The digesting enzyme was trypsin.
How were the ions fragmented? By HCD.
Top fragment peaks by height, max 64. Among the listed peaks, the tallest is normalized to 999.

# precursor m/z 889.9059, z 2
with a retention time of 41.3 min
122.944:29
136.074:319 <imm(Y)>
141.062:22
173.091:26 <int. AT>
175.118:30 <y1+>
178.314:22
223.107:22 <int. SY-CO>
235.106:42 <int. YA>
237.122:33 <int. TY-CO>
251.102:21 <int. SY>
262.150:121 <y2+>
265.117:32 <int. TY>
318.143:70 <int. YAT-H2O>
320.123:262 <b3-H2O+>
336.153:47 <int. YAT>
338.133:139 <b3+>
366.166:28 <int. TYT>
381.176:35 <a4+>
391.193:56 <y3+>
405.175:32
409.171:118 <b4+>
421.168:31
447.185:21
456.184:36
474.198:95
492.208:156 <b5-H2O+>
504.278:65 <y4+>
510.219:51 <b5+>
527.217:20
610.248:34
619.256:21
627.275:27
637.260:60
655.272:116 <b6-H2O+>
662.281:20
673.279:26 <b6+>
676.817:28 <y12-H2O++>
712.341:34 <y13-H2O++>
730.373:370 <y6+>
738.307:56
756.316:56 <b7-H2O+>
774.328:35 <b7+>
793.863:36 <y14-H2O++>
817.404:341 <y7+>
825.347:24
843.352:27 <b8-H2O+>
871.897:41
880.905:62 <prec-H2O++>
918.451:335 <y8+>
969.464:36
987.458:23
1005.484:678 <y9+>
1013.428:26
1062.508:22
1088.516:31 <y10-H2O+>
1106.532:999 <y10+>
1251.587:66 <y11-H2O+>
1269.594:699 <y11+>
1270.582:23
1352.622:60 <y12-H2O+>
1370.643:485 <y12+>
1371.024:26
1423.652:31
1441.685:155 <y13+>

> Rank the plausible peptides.
SSYATYTSTSPELESR
Chance of being right: 99%

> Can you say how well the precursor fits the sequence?
Calc. m/z 889.9076, error -1.9 ppm.

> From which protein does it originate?
PCI domain-containing protein (FGENESH: predicted gene_11.246, A0A0K3CJN9, Rhodotorula toruloides), residues 522 to 537 (shared; other genes: 1).

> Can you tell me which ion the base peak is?
The ion y10+ accounts for m/z 1106.532: the last 10 residues (TSTSPELESR), charge 1+.

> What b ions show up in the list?
b3, b4, b5, b6 and b7.